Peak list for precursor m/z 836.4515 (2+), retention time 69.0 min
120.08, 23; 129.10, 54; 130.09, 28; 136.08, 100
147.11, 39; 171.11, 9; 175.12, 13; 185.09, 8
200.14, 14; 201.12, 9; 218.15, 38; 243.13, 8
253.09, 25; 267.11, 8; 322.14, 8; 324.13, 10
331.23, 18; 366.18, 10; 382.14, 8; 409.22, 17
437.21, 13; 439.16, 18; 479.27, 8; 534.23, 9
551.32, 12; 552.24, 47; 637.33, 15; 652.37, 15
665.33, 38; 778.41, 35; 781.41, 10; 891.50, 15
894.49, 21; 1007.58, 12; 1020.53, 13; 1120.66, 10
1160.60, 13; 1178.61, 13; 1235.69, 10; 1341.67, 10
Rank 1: IGEHDLILETGYLAK, 99%
Formula: C76H122N18O24
Theoretical neutral mass: 1670.8879 Da
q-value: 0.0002
Protein: Polyribonucleotide nucleotidyltransferase (pnp, Q73NW1)
Observed mass: 1670.888 Da
Order not shown by the fragments: I1-G2, E3-H4
Marked peaks: imm. Y 136.08, y1-H2O 129.10, b5 552.24, y1 147.11, b6 665.33, y2 218.15, b7 778.41, y1-NH3 130.09, int. HD 253.09, y8 894.49, int. GEHD 439.16, y3 331.23, a4 409.22, b8 891.50, a6 637.33, y6 652.37, y2-H2O 200.14, b4 437.21, b11 1178.61, b9 1020.53, b11-H2O 1160.60, y5 551.32, y9 1007.58, b12 1341.67, y11 1235.69, int. HDL 366.18, y7 781.41, int. GEH 324.13, y10 1120.66, b5-H2O 534.23, y2-NH3 201.12, b2 171.11, int. EH 267.11, int. TGY 322.14, int. EHD 382.14, int. LE 243.13

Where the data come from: The origin of the sample is Treponema denticola ATCC 35405. Conditions of this sample: strain: ATCC 35405. Digestion of the proteins employed trypsin. Note that the instrument was Q Exactive.